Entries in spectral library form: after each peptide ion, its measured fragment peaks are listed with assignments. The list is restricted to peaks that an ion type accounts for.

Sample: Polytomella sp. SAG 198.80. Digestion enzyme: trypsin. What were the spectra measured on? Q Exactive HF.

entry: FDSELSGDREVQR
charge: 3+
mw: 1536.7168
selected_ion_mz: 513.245
Mz: [102.055, 120.081, 158.092, 175.119, 235.109, 240.135, 258.145, 263.103, 344.199, 430.228, 473.739, 530.281, 585.799, 594.800, 638.317, 661.286, 686.824, 695.831, 842.406, 929.441]
abundance: [12, 137, 10, 94, 38, 19, 11, 24, 80, 29, 111, 242, 53, 90, 1000, 141, 176, 631, 152, 299]
assignment: ["immonium E", "immonium F", "y1-NH3", "y1", "a2", "int. LSG-H2O", "int. LSG", "b2", "y5++", "y7++", "y8++", "y9++", "y10-H2O++", "y10++", "y11++", "b6-H2O", "y12-H2O++", "y12++", "y7-NH3", "y8-NH3"]
Assignment confidence: very strong, 99%

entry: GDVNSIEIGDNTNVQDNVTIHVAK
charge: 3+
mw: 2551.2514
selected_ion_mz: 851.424
Mz: [110.071, 129.102, 147.113, 201.123, 202.081, 214.118, 216.097, 218.149, 237.134, 243.134, 244.092, 272.124, 283.141, 286.139, 287.098, 297.156, 301.151, 315.165, 317.217, 386.167, 444.205, 454.277, 455.185, 567.359, 668.409, 697.313, 811.382, 881.512, 919.466, 979.512, 996.543, 1107.566, 1124.605, 1223.670, 1337.712]
abundance: [11, 14, 13, 15, 25, 36, 16, 30, 21, 19, 13, 30, 22, 13, 11, 39, 19, 25, 46, 23, 49, 269, 50, 53, 249, 91, 100, 298, 68, 117, 556, 425, 1000, 407, 370]
assignment: ["immonium H", "y1-H2O", "y1", "y2-NH3", "int. NS", "int. VN", "int. NT", "y2", "int. HV", "int. IE", "int. QD", "b3", "int. VNS-H2O", "int. IGD", "int. GDN", "int. NSI-H2O", "int. VNS", "int. NSI", "y3", "b4", "int. NSIE", "y4", "b5-H2O", "y5", "y6", "b7-H2O", "b8-NH3", "y8", "y17++", "y9-NH3", "y9", "y10-NH3", "y10", "y11", "y12"]
Assignment confidence: very strong, 99%

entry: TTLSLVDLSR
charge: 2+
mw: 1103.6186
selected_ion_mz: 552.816
Mz: [175.121, 203.101, 375.235, 473.241, 490.263, 589.327, 702.420, 789.445, 902.523]
abundance: [38, 31, 27, 54, 160, 236, 224, 1000, 708]
assignment: ["y1", "b2", "y3", "y4-NH3", "y4", "y5", "y6", "y7", "y8"]
Assignment confidence: very strong, 99%

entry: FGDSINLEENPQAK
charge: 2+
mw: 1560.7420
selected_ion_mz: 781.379
Mz: [120.081, 129.102, 147.113, 200.139, 201.123, 203.067, 205.097, 218.150, 226.119, 228.135, 260.089, 297.156, 315.167, 320.125, 329.182, 340.162, 346.211, 357.175, 379.162, 389.145, 407.156, 425.252, 443.261, 486.222, 492.243, 502.229, 520.241, 540.276, 557.303, 617.256, 634.288, 686.346, 797.378, 815.387, 928.475, 1025.483, 1042.516]
abundance: [65, 19, 17, 14, 20, 12, 26, 28, 39, 20, 16, 53, 25, 89, 25, 18, 12, 18, 21, 102, 70, 18, 462, 36, 92, 39, 25, 40, 179, 62, 22, 223, 97, 502, 431, 145, 1000]
assignment: ["immonium F", "y1-H2O", "y1", "y2-H2O", "y2-NH3", "int. DS", "b2", "y2", "int. PQ", "int. IN", "int. GDS", "int. PQA", "int. SIN", "b3", "y3-NH3", "int. NPQ", "y3", "int. NLE", "a4", "b4-H2O", "b4", "y4-H2O", "y4", "int. NLEE", "a5", "b5-H2O", "b5", "y5-NH3", "y5", "b6-NH3", "b6", "y6", "y7-H2O", "y7", "y8", "y9-NH3", "y9"]
Assignment confidence: very strong, 99%

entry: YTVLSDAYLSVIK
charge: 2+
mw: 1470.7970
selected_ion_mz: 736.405
Mz: [129.102, 136.076, 147.113, 173.128, 201.123, 235.108, 237.123, 247.107, 260.197, 265.118, 274.103, 277.154, 282.181, 300.191, 314.207, 346.176, 350.134, 359.264, 364.186, 387.187, 437.166, 446.297, 463.217, 559.385, 722.441, 732.359, 908.499, 995.536, 1108.622, 1207.696]
abundance: [31, 85, 29, 29, 49, 13, 120, 228, 44, 92, 23, 15, 16, 16, 15, 262, 34, 37, 27, 22, 52, 179, 34, 104, 76, 45, 191, 1000, 678, 386]
assignment: ["y1-H2O", "immonium Y", "y1", "int. TV-CO", "int. TV", "int. AY", "a2", "b2-H2O", "y2", "b2", "int. SDA", "int. YL", "int. VLS-H2O", "int. VLS", "int. TVL", "b3-H2O", "int. DAY", "y3", "b3", "int. LSDA", "int. SDAY", "y4", "int. DAYL", "y5", "y6", "b7-H2O", "y8", "y9", "y10", "y11"]
Assignment confidence: very strong, 99%